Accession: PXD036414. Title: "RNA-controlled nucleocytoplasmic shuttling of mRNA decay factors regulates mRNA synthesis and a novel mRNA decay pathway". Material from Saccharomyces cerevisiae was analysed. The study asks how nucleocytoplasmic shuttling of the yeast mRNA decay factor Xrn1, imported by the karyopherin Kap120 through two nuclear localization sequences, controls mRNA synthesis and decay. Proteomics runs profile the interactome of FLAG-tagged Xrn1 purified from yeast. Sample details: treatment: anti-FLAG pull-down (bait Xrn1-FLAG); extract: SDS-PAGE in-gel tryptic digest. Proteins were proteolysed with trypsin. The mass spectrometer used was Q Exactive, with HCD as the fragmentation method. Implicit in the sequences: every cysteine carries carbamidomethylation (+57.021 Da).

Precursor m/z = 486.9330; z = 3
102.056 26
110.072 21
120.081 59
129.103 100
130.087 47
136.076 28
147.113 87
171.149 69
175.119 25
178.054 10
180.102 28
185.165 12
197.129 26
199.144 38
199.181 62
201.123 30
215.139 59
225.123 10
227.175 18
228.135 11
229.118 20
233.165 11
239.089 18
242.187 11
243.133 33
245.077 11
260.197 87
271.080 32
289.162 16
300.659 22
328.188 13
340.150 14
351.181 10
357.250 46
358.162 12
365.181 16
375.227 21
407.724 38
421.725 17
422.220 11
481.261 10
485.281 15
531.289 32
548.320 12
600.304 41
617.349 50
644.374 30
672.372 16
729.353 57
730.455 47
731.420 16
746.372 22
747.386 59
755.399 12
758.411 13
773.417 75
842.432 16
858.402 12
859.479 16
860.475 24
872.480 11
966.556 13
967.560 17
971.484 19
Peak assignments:
E immonium 102.056
y1-H2O 129.103
y1-NH3 130.087
y1 147.113
y2-H2O 242.187
y2 260.197
b5(2+) 300.659
DEI-H2O internal 340.150
DEI internal 358.162
b6(2+) 365.181
y3 375.227
b7(2+) 421.725
precursor-NH3(3+) 481.261
b4 485.281
b5 600.304
y5 617.349
b6 729.353
b7 842.432
y7 859.479
b8 971.484
Interpretation: RKAEDEIEIDLK
Assignment confidence: 99%
Calculated mass: 1457.7726 Da | Error: +3.1 ppm | Cleavages seen: 8 of 11 | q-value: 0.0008